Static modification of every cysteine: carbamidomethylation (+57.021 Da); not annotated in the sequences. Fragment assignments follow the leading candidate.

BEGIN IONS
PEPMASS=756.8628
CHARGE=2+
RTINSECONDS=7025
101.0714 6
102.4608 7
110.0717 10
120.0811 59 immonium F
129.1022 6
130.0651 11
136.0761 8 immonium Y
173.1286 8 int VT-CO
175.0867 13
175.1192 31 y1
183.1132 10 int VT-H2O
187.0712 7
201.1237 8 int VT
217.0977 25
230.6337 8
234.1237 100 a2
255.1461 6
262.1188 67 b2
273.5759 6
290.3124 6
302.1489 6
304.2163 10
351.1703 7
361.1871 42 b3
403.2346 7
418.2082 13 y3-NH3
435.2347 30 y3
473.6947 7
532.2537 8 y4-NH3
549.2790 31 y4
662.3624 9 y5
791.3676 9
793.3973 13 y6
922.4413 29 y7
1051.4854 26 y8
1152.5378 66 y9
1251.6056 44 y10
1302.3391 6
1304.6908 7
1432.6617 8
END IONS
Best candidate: NFVTEEMINPYR (0.99)
PTMs: none
Formula: C67H101N17O21S
Matched intensity: 77%
Observed mass: 1511.711 Da
Order not fixed by the main ion series: N1-F2, P10-Y11

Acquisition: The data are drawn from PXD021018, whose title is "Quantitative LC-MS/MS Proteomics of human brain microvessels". The sample comes from Homo sapiens. Sample conditions: material: brain microvessels; extract: tryptic peptides (FASP). The peptides result from digestion with trypsin. How were the spectra acquired? On Q Exactive HF, using HCD.